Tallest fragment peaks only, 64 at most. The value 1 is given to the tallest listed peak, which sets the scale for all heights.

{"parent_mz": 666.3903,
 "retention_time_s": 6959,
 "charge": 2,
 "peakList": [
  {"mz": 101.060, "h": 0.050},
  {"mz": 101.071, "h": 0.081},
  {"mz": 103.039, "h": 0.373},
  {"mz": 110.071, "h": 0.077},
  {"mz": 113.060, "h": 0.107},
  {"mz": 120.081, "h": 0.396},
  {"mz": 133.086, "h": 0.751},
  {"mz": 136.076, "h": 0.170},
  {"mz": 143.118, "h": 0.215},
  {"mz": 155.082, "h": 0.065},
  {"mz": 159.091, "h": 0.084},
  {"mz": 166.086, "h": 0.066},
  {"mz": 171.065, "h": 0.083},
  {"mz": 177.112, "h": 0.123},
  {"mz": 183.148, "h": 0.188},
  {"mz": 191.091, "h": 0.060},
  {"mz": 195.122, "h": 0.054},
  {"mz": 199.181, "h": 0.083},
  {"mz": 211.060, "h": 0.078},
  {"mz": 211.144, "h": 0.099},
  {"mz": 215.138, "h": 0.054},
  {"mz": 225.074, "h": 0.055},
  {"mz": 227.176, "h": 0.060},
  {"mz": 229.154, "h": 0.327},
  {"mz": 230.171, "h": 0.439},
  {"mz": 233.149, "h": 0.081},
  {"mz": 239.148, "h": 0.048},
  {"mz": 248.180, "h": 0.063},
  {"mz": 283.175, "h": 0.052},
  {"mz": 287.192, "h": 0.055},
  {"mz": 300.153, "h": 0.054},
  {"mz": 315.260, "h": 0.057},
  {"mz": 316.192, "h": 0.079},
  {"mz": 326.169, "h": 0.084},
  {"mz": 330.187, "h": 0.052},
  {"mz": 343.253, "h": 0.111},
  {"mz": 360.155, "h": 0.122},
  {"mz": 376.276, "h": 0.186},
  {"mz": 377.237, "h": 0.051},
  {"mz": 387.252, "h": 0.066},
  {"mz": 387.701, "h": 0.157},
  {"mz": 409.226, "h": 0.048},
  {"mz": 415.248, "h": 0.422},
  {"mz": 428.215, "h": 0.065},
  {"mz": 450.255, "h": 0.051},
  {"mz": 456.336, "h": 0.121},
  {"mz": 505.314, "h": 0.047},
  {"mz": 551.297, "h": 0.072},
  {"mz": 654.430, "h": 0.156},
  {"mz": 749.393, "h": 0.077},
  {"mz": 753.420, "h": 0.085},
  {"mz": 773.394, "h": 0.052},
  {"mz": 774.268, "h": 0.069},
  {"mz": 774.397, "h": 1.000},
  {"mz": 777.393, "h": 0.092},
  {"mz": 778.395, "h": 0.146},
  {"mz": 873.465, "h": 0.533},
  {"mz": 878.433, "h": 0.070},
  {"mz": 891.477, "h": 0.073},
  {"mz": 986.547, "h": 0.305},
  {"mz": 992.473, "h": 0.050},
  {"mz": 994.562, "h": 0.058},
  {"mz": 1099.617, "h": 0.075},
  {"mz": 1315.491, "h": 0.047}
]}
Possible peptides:
1. [TMT6plex]-GQPFDVLIIT 99%
Modifications: a TMT 6/10/11-plex tag on the N-terminus
Chemical formula: C60[13C]4H103N12[15N]O17
Monoisotopic mass: 1330.7699 Da
Backbone bonds with an ion: 6 of 9
Observed mass: 1330.766 Da
Marked peaks: 233.149 y(2), 287.192 b(1), 415.248 b(2), 774.397 b(5), 873.465 b(6), 986.547 b(7), 215.138 y(2)-18, 387.252 a(2), 360.155 internal PFD, 101.071 immonium Q, 120.081 immonium F, 230.171 cleaved tag

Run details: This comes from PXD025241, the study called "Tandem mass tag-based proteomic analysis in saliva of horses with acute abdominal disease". Biological source: Equus caballus. Sample conditions: material: saliva; mixed conditions: acute abdominal disease and healthy horses with pooled internal standard. For digestion, trypsin was used. Tandem mass spectra were obtained on Q Exactive Plus.